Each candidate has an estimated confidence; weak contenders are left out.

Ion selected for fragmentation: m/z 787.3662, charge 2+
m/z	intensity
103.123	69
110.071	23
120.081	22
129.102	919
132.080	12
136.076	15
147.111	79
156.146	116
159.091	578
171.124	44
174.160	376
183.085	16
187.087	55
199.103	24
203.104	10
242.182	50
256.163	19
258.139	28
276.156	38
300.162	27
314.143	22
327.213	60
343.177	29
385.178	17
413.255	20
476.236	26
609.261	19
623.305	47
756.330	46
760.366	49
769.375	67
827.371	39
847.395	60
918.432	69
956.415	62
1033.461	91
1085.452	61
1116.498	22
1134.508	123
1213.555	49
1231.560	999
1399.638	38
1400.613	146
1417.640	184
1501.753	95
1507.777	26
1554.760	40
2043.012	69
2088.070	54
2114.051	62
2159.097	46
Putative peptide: GVWPTDASHFAEEK [firm]
Formula: C71H100N18O23
Precursor neutral mass: 1572.718 Da
Termini: one end was not made by the enzyme
Residues whose order the peaks leave open: G1-V2, A11-E12
Fragment ions: 1231.560 y11, 129.102 a2, 159.091 Imm-W, 1417.640 y12, 1400.613 y12-NH3, 1134.508 y10, 1033.461 y9, 147.111 y1, 918.432 y8, 847.395 y7, 1213.555 y11-H2O, 760.366 y6, 623.305 y5, 1399.638 y12-H2O, 276.156 y2, 343.177 b3, 476.236 y4, 110.071 Imm-H, 1116.498 y10-H2O, 120.081 Imm-F, 609.261 int PTDASH

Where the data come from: The digest was prepared with trypsin.